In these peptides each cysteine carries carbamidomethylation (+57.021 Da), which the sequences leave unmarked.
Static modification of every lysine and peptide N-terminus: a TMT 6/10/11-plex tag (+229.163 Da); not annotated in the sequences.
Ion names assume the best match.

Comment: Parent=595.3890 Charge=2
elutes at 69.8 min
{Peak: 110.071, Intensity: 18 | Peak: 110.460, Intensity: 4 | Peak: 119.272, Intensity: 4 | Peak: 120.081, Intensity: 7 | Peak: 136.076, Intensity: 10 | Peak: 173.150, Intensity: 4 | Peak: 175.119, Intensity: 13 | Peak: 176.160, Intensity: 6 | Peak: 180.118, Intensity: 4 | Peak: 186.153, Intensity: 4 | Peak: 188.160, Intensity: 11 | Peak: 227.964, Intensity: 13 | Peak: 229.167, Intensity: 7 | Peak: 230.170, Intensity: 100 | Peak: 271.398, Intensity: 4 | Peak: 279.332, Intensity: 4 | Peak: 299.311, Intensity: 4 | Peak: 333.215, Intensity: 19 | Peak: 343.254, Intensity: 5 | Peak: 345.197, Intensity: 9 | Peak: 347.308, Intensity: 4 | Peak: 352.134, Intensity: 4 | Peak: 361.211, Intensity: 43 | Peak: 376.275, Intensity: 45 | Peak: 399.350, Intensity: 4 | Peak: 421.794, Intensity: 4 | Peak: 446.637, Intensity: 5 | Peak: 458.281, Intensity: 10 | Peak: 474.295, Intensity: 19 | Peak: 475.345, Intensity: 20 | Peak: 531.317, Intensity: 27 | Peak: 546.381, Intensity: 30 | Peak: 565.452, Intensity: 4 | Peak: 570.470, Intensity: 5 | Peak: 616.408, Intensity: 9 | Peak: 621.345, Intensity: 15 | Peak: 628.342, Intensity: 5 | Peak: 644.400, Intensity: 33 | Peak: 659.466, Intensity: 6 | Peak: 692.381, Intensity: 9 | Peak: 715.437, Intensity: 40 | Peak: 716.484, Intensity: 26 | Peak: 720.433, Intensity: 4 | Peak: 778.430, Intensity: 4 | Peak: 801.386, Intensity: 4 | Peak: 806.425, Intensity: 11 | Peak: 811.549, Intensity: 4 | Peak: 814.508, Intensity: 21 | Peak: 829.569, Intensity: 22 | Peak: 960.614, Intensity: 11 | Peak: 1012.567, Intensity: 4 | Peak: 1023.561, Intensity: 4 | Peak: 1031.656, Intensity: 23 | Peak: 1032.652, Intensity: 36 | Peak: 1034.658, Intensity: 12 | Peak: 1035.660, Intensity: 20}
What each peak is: 376.275 (y(1) +K) | 475.345 (y(2) +V) | 546.381 (y(3) +A) | 659.466 (y(4) +L) | 716.484 (y(5) +G) | 829.569 (y(6) +L) | 361.211 (b(1) +M) | 474.295 (b(2) +L) | 531.317 (b(3) +G) | 644.400 (b(4) +L) | 715.437 (b(5) +A) | 814.508 (b(6) +V) | 333.215 (a(1)) | 616.408 (a(4)) | 230.170 (tag ion)
First choice: MLGLAVK (confident)
Chemical formula: C49[13C]8H102N10[15N]2O12S; Monoisotopic mass: 1188.7670 Da; Precursor error: -3.0 ppm; Backbone bonds with an ion: 6 of 6; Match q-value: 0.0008; Species: Drosophila melanogaster; Measured neutral mass: 1188.763 Da; Order not shown by the fragments: none

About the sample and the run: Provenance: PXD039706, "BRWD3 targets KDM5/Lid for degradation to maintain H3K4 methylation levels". The origin of the sample is Drosophila melanogaster. Conditions of this sample: material: embryos; time: 18-24 h after egg laying; extract: anti-HA immunoprecipitation; mixed conditions: BRWD3-HA IP and Oregon-R control IP, 3 replicates each. Protease used: trypsin. The fragmentation method was HCD, and the measurements were made on Orbitrap Fusion.